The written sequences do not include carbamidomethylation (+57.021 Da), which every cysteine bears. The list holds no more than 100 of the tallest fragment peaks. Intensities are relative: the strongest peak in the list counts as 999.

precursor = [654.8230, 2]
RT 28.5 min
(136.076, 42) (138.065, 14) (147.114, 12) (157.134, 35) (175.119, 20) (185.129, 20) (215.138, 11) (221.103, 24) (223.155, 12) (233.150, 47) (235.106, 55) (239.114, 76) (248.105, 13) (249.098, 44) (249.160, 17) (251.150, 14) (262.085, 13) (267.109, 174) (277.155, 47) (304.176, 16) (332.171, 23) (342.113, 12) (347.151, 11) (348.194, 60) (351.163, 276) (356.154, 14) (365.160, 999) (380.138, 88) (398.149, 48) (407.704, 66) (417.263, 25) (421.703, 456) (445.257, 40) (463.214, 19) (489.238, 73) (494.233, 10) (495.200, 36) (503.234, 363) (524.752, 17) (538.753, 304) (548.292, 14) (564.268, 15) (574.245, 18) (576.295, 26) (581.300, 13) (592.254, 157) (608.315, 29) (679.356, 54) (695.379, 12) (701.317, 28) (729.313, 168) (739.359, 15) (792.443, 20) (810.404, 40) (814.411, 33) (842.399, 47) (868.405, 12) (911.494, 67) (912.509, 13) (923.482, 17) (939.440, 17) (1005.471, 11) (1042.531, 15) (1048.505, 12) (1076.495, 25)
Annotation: immonium Y (136.076), AI-CO internal (157.134), AI internal (185.129), y2-H2O (215.138), HI-CO internal (223.155), y2 (233.150), YA internal (235.106), a2 (239.114), b2-H2O (249.098), IY-CO internal (249.160), HI internal (251.150), b2 (267.109), IY internal (277.155), PPH internal (332.171), IYA internal (348.194), b6-H2O^2+ (356.154), b6^2+ (365.160), b3-H2O (380.138), b3 (398.149), b7^2+ (421.703), PPHI internal (445.257), MPPH internal (463.214), b8-H2O^2+ (494.233), b4 (495.200), b8^2+ (503.234), b9^2+ (538.753), b5-H2O (574.245), b5 (592.254), PPHIY internal (608.315), PPHIYA internal (679.356), a6 (701.317), b6 (729.313), b7 (842.399), y8 (911.494), y9 (1042.531), a9 (1048.505), b9 (1076.495)
Best match: HEMPPHIYAIT, very high
Error: -1.4 ppm | Matched intensity: 81% | Source protein: Myosin-9 (MYH9, P35579) | Species: Homo sapiens | Precursor neutral mass: 1307.631 Da | Peptide ends: one end was not made by the enzyme | Order not shown by the fragments: H1-E2, I10-T11

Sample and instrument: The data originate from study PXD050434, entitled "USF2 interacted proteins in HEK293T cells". Material from Homo sapiens was analysed. USF2 was identified as a repressor of lysosomal genes, and this study seeks its co-repressor complex. GFP-tagged USF2 was overexpressed in HEK293T cells and pulled down with GFP-Trap beads, and the co-purified proteins were identified by LC-MS/MS. GFP-USF2 overexpressed in HEK293T; GFP-Trap magnetic bead pull-down; eluates purified and analysed by LC-MS/MS on an Orbitrap Exploris 240. Conditions of this sample: strain: HEK293T; material: cells; genotype: overexpression of GFP-USF2; treatment: GFP-Trap pull-down (bait GFP-USF2); extract: GFP-Trap eluate. The digestion used trypsin. Spectra from Orbitrap Exploris 240, fragmentation method HCD.